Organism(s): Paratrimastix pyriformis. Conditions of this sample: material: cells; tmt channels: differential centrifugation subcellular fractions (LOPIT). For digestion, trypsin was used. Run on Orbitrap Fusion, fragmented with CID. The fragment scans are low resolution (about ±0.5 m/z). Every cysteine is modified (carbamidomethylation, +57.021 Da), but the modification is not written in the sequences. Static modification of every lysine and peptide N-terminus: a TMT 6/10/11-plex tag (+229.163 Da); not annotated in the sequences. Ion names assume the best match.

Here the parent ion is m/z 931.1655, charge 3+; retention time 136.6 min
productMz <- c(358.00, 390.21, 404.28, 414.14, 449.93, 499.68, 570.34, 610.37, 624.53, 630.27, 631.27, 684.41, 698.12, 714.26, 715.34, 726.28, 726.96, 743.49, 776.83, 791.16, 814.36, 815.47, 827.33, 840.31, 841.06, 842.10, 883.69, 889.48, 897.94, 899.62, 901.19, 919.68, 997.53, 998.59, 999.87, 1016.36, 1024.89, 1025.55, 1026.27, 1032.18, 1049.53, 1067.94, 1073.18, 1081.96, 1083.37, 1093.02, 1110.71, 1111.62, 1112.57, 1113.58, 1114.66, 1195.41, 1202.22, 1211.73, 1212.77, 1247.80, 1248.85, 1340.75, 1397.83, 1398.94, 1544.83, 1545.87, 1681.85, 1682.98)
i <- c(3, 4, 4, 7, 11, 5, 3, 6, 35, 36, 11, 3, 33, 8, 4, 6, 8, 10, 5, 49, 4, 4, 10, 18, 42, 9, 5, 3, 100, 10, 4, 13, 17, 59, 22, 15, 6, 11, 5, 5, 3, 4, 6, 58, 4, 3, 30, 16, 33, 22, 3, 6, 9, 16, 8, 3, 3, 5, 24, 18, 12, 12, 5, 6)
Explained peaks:
404.28,y(4)+
630.27,y(6)+ +PE
743.49,y(7)+ +I
814.36,y(8)+ +A
998.59,y(10)+ +PS
1112.57,y(11)+ +N
1211.73,y(12)+ +V
1340.75,y(13)+ +E
1397.83,y(14)+ +G
1544.83,y(15)+ +F
1681.85,y(16)+ +H
390.21,b(1)+ +C
449.93,b(6)++
997.53,b(7)+ +V
1110.71,b(8)+ +I
1247.80,b(9)+ +H
624.53,b(9)++
698.12,b(10)++ +F
791.16,b(12)++ +GE
840.31,b(13)++ +V
1081.96,b(18)++
1016.36,b(17)-H2O++
897.94,y(17)++ or b(14)++
631.27,y(6)+ isotope
1111.62,b(8)+ isotope
1113.58,y(11)+ isotope
1212.77,y(12)+ isotope
1398.94,y(14)+ isotope
1545.87,y(15)+ isotope
1682.98,y(16)+ isotope
Top hit: CPNLLAVIHFGEVNPSAIPETGAR
Assignment confidence: 0.99
Alternative assignments: none
Modified residues: only the fixed ones
Monoisotopic mass: 2790.4690 Da
Intensity explained: 73%
Bonds covered: 14 of 23
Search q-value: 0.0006
Protein match: Long chain acyl-CoA synthetase 7 (PAPYR_5786, A0ABQ8UL13)
Measured neutral mass: 2790.475 Da